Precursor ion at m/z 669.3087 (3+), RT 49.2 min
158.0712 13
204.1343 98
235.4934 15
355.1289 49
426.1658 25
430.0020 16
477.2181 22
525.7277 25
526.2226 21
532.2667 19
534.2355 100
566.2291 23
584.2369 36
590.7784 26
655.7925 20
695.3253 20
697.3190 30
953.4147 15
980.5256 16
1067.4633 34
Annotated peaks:
* 204.13 = y2
* 355.13 = y3
* 426.17 = y4
* 584.24 = y6
* 697.32 = y7
* 532.27 = b5
* 695.33 = b6
* 953.41 = b9
* 477.22 = b9^2
* 1067.46 = b10
* 534.24 = b10^2
* 590.78 = b11^2
* 566.23 = y6-H2O
* 525.73 = b10-NH3^2
Proposed peptides:
- TGVHHYSGNNIELGTAC(+47.98)GK, 0.90
Mods: trioxidation on C17; Chemical formula: C82H128N26O31S; Theoretical neutral mass: 2004.8960 Da; Precursor mass error: +4.1 ppm; Cleavages seen: 10 of 18; From protein: Large ribosomal subunit protein eL30 (RPL30, P62888); Taxon: Homo sapiens; Measured neutral mass: 2004.904 Da; Order not fixed by the main ion series: T1-H5, S7-N9, G14-T15, G18-K19

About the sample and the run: The biological source of the sample is Homo sapiens. Cleavage enzyme: trypsin. The mass spectrometer used was Orbitrap Exploris 480, with HCD as the fragmentation method.